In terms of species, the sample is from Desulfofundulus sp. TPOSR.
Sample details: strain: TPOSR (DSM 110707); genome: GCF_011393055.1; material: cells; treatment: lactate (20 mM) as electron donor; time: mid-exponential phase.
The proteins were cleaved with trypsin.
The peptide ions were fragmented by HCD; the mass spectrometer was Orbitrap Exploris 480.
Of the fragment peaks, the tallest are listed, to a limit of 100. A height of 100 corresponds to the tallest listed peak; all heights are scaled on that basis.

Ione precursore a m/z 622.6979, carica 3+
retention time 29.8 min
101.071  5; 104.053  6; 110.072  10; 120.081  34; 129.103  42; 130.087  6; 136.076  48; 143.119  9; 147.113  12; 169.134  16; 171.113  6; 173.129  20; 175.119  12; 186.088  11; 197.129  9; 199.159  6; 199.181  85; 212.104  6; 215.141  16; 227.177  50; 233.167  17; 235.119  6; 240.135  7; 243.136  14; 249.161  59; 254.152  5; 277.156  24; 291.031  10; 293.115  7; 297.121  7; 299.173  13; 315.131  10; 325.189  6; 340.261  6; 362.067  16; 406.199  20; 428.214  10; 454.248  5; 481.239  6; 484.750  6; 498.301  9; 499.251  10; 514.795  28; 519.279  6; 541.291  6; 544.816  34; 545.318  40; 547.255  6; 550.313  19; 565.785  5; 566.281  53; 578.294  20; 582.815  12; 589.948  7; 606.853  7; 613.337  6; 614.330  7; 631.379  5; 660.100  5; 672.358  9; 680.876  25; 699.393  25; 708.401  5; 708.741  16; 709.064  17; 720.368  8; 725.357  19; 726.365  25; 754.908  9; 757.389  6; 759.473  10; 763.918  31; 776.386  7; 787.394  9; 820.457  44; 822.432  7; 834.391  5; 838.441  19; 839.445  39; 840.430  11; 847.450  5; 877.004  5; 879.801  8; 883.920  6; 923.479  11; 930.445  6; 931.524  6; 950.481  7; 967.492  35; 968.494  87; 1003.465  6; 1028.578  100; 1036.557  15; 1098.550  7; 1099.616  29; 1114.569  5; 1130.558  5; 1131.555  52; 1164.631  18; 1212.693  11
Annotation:
m/z 101.071: imm(Q)
m/z 175.119: y1
m/z 199.181: a2
m/z 227.177: b2
m/z 297.121: internal-EGQ-H2O
m/z 299.173: internal-GQL
m/z 315.131: internal-EGQ
m/z 340.261: b3
m/z 428.214: internal-IEGQ
m/z 514.795: y9++
m/z 550.313: y10++
m/z 606.853: y11++
m/z 631.379: y5
m/z 699.393: y13++
m/z 754.908: y14-H2O++
m/z 759.473: y6
m/z 763.918: y14++
m/z 820.457: y15++
m/z 877.004: y16++
m/z 931.524: y8
m/z 1028.578: y9
m/z 1099.616: y10
m/z 1212.693: y11
Potential peptides:
#1 LIIEGQLAPGDKLLTER - 99%
Modifications: none; Mass error: +5.2 ppm; Explained intensity: 31%; Bonds covered: 11 of 16; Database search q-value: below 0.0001; Protein match: Transcriptional regulator, GntR family (SAMN02745219_00333, A0A1M6B7C8)